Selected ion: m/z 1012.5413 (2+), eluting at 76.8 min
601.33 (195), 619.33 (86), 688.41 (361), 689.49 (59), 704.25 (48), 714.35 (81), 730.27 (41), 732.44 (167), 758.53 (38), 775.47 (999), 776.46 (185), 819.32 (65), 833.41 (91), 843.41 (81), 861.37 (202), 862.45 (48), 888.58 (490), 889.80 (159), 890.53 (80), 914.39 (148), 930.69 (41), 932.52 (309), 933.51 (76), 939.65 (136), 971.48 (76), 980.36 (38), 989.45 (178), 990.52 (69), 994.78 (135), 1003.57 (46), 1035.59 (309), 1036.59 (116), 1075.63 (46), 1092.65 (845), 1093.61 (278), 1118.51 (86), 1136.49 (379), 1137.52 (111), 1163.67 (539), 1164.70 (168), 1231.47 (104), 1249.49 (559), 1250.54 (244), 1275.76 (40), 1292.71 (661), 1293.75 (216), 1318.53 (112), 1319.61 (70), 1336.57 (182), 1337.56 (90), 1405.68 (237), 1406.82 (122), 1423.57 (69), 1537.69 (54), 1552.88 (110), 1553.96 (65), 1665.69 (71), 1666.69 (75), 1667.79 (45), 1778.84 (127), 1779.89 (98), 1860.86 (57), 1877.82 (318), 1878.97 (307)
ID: VGISDFIEAGFISSNQLVK (very high)
PTMs: none; Formula: C92H146N22O29; Precursor mass error: +2.7 ppm; Explained intensity: 83%; Bond coverage: 14 of 18; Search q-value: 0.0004; Source protein: Large ribosomal subunit protein uL15 (rplO, Q8A495); Residues: 94-112; Species: Bacteroides thetaiotaomicron; Precursor neutral mass: 2023.068 Da
Peak annotations:
601.33 195 y5 or b6-H2O
619.33 86 b6
688.41 361 y6
689.49 59 y6 M+1
704.25 48 ?
714.35 81 b7-H2O
730.27 41 ?
732.44 167 b7
758.53 38 y7-NH3
775.47 999 y7
776.46 185 y7 M+1
819.32 65 ?
833.41 91 a8
843.41 81 b8-H2O
861.37 202 b8
862.45 48 b8 M+1
888.58 490 y8
889.80 159 ?
890.53 80 ?
914.39 148 b9-H2O
930.69 41 ?
932.52 309 b9
933.51 76 b9 M+1
939.65 136 ?
971.48 76 b10-H2O
980.36 38 ?
989.45 178 b10
990.52 69 b10 M+1
994.78 135 ?
1003.57 46 prec-H2O 2+
1035.59 309 y9
1036.59 116 y9 M+1
1075.63 46 y10-NH3
1092.65 845 y10
1093.61 278 y10 M+1
1118.51 86 b11-H2O
1136.49 379 b11
1137.52 111 b11 M+1
1163.67 539 y11
1164.70 168 y11 M+1
1231.47 104 ?
1249.49 559 ?
1250.54 244 ?
1275.76 40 y12-NH3
1292.71 661 y12
1293.75 216 y12 M+1
1318.53 112 ?
1319.61 70 ?
1336.57 182 b13
1337.56 90 b13 M+1
1405.68 237 y13 or b14-H2O
1406.82 122 ?
1423.57 69 b14
1537.69 54 b15
1552.88 110 y14
1553.96 65 y14 M+1
1665.69 71 b16
1666.69 75 b16 M+1
1667.79 45 ?
1778.84 127 b17
1779.89 98 b17 M+1
1860.86 57 b18-NH3
1877.82 318 b18
1878.97 307 b18 M+1

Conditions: The analysed material came from Bacteroides thetaiotaomicron. Sample conditions: strain: 3731. Proteins were digested with trypsin. Note that the data were acquired on LTQ Orbitrap Classic with CID fragmentation. The fragment scans are low resolution (about ±0.5 m/z).